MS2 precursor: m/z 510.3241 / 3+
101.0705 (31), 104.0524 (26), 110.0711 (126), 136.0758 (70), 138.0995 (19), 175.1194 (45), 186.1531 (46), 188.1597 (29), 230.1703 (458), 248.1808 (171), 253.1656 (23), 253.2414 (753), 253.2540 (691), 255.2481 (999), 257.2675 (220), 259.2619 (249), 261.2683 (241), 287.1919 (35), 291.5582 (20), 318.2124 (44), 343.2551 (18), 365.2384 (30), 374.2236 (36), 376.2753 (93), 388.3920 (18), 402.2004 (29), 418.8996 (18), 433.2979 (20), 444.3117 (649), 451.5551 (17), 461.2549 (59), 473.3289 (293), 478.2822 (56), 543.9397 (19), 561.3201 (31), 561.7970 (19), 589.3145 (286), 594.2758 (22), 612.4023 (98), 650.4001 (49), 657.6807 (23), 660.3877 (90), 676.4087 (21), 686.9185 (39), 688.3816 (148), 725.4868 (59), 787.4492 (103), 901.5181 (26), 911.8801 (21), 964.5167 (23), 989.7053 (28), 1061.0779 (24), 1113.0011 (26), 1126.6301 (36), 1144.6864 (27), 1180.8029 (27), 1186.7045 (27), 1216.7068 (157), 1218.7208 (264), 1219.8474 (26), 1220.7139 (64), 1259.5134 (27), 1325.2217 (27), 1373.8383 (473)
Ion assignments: 230.1703: tag ion, 473.3289: y2, 589.3145: b4, 688.3816: b5, 787.4492: b6, 612.4023: y3-NH3, 376.2753: y1, 660.3877: a5, 725.4868: y4-NH3, 461.2549: b3, 374.2236: b2, 287.1919: b1, 101.0705: imm(Q), 561.3201: a4
Peptide call: [TMT6plex]-GSSQVVLRPK[TMT6plex], 0.99
Modifications: a TMT 6/10/11-plex tag on the N-terminus and a TMT 6/10/11-plex tag on K10 | Monoisotopic mass: 1527.9503 Da | Intensity explained: 23% | Bond coverage: 8 of 9 | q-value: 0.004 | Organism: Mytilus galloprovincialis | Measured neutral mass: 1527.950 Da

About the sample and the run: Sampled organism(s): Mytilus galloprovincialis. Recorded for this sample: material: oocytes; multiplexed conditions: seawater control, DMSO 1.5 M, ethylene glycol 1.5 M, each cryoprotectant with flash freezing or monitored slow freezing; fraction: 7. Proteolysis was carried out with trypsin. The mass spectrometer used for acquisition was LTQ Orbitrap Elite.